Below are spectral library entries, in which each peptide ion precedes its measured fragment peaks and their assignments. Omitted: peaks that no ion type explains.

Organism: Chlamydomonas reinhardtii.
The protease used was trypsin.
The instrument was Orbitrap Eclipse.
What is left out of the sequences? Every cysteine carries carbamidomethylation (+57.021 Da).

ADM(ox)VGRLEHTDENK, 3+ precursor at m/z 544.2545
159.076 ... 449 a2
187.071 ... 380 b2
261.156 ... 417 y2
334.107 ... 185 b3
372.170 ... 214 y6^2
482.233 ... 423 y12^3
520.576 ... 212 y13^3
522.922 ... 999 parent-CH4SO^3
538.252 ... 936 parent-H2O^3
599.794 ... 497 y10^2
606.273 ... 345 y5
621.281 ... 156 b11^2
649.328 ... 514 y11^2
685.804 ... 329 b12^2
690.846 ... 336 y12-CH4SO^2
722.846 ... 281 y12^2
723.349 ... 402 y12^2 isotope
742.825 ... 153 b13^2
743.328 ... 195 y6
780.359 ... 174 y13^2
Confidence: high, 99%

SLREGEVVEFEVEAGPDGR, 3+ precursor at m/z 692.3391
229.118 ... 156 int EV
232.140 ... 312 y2
300.156 ... 107 int VEA
444.221 ... 276 y4
500.259 ... 195 b9^2
501.242 ... 999 y5
572.279 ... 773 y6
638.314 ... 323 b11^2
672.330 ... 191 b6
687.848 ... 157 b12^2
701.321 ... 496 y7
752.367 ... 176 b13^2
771.400 ... 281 b7
800.390 ... 413 y8
870.467 ... 289 b8
929.435 ... 198 y9
999.510 ... 581 b9
1146.580 ... 120 b10
1275.622 ... 435 b11
Confidence: high, 99%